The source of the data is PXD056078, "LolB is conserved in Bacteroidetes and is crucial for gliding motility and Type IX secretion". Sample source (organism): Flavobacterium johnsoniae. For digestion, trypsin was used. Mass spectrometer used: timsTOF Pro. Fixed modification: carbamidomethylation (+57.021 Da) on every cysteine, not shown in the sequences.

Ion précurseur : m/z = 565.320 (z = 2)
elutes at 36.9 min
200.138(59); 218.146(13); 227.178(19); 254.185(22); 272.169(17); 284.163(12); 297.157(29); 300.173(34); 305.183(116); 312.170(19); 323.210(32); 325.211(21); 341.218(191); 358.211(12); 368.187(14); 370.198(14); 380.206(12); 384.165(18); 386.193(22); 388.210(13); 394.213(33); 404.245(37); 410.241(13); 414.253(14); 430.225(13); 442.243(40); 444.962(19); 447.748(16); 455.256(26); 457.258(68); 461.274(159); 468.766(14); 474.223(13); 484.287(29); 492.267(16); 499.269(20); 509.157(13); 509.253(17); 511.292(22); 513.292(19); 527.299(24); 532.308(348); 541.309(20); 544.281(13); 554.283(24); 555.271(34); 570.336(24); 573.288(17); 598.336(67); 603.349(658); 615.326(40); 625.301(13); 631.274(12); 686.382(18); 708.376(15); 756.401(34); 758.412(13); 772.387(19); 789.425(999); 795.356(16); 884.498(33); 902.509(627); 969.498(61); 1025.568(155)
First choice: NLIWAAGVSAK
Probability: 99%
Mods: none
Bond coverage: 8 of 10
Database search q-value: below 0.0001
Stretches of unproven order: N1-L2, A10-K11
Fragment assignments:
- y2, 218.15
- y3, 305.18
- y4, 404.25
- y5, 461.27
- y6, 532.31
- y7, 603.35
- y8, 789.43
- y9, 902.51
- b3, 341.22
- b4, 527.30
- b5, 598.34
- y8-NH3, 772.39
- y9-H2O, 884.50
- b3-H2O, 323.21
- b7-H2O, 708.38
- a2, 200.14
- a5, 570.34
- internal IW, 300.17
- internal IWAA, 442.24